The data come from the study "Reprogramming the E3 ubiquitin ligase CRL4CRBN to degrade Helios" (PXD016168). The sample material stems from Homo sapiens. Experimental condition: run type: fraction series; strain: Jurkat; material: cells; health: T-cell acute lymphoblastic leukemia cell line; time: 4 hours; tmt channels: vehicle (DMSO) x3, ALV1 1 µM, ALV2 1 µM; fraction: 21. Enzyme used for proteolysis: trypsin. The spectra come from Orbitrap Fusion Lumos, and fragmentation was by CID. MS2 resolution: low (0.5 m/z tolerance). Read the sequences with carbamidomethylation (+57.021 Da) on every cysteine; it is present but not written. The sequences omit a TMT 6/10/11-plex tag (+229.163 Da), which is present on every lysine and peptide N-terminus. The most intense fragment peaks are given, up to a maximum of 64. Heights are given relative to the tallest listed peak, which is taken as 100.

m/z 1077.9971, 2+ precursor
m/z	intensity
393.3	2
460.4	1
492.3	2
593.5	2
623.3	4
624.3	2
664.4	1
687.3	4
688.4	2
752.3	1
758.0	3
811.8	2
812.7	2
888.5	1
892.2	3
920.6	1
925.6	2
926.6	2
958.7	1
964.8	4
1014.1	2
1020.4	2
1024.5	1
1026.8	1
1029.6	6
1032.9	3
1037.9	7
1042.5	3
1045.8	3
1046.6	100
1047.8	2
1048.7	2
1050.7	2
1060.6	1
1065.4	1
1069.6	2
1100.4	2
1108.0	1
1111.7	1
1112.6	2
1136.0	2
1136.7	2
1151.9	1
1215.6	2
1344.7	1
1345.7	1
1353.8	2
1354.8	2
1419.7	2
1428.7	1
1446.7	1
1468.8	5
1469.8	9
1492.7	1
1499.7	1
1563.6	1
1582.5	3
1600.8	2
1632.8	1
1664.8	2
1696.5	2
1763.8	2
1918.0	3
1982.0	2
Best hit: YVTAFNGELEDYM(ox)SDR (confidence 0.90)
Formula: C91[13C]4H140N21[15N]O33S; Theoretical neutral mass: 2153.9778 Da; Matched intensity: 4%; Neutral mass: 2153.980 Da; Residues whose order the peaks leave open: Y1-D11, Y12-R16
Peak labels: y(5) 687.3, y(5) M+1 688.4, b(11) 1468.8